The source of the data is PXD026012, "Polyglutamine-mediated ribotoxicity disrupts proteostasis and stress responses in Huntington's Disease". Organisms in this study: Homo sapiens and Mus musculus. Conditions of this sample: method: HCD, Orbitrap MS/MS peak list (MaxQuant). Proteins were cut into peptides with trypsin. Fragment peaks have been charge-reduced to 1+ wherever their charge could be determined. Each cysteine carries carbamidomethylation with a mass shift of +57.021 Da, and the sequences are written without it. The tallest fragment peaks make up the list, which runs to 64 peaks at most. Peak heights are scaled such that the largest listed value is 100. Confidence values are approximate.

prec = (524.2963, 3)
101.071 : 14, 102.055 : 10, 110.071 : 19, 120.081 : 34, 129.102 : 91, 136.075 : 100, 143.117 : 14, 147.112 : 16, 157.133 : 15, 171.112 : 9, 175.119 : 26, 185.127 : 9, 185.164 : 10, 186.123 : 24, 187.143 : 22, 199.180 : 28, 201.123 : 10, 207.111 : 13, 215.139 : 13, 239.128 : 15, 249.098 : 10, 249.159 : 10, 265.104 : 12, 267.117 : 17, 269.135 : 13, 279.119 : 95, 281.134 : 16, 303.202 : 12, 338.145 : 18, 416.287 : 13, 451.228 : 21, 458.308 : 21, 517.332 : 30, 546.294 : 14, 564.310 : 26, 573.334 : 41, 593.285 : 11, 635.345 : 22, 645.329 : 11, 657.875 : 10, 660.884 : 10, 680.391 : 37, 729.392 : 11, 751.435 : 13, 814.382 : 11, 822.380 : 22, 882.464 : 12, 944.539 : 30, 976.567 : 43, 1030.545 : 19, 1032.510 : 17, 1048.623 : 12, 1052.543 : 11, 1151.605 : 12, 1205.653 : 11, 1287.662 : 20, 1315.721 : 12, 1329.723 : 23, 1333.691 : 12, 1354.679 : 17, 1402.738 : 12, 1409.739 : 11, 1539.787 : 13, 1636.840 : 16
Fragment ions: imm. E at 102.055, imm. H at 110.071, y1 at 175.119, a2 at 187.143, b2 at 215.139, y2 at 338.145, y3 at 451.228, y4 at 564.310, y11(2+) at 729.392
Proposed peptide: LTKLREEHILM[+31.9898]R, probability 0.40
Neutral mass: 1569.867 Da